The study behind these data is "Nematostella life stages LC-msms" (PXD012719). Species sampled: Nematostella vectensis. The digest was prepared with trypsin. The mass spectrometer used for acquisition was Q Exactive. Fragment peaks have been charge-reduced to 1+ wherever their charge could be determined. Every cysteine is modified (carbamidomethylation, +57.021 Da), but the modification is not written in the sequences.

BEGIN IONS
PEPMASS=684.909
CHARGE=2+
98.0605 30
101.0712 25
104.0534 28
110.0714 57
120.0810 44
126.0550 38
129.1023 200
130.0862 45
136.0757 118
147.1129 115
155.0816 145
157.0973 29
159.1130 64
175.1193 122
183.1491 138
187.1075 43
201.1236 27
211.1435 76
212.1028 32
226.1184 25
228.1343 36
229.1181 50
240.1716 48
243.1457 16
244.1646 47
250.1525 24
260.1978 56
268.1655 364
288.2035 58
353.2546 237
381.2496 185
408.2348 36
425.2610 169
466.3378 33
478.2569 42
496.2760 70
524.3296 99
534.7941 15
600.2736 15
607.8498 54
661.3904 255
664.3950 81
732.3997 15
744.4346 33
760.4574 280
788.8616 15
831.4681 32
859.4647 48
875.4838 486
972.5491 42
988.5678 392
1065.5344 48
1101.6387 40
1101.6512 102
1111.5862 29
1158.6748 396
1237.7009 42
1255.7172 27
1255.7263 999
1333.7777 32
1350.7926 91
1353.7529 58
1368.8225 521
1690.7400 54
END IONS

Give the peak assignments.
y1 +R = 175.1193 | y2 +L = 288.2035 | y3 +H = 425.2610 | y4 +V = 524.3296 | y5 +H = 661.3904 | y6 +V = 760.4574 | y7 +D = 875.4838 | y8 +I = 988.5678 | y9 +L = 1101.6512 | y10 +G = 1158.6748 | y11 +P = 1255.7263 | b2 +LP = 211.1435 | b3 +G = 268.1655 | b4 +L = 381.2496 | y3-NH3 = 408.2348 | b3-H2O = 250.1525 | a2 = 183.1491 | a3 = 240.1716 | a4 = 353.2546 | internal PG = 155.0816 | internal ID-CO = 201.1236 | internal ID = 229.1181 | internal PGLID = 496.2760 | immonium H = 110.0714

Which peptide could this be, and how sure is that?
LPGLIDVHVHLR
Confidence: secure

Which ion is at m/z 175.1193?
That's y1 at m/z 175.1193, in other words the last residue (R), charge 1+.

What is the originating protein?
Multifunctional protein CAD (NEMVEDRAFT_v1g189113, A7SF31), residues 1473 to 1484; number of other genes with the same peptide: 1.

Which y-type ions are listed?
y1, y2, y3, y4, y5, y6, y7, y8, y9, y10 and y11.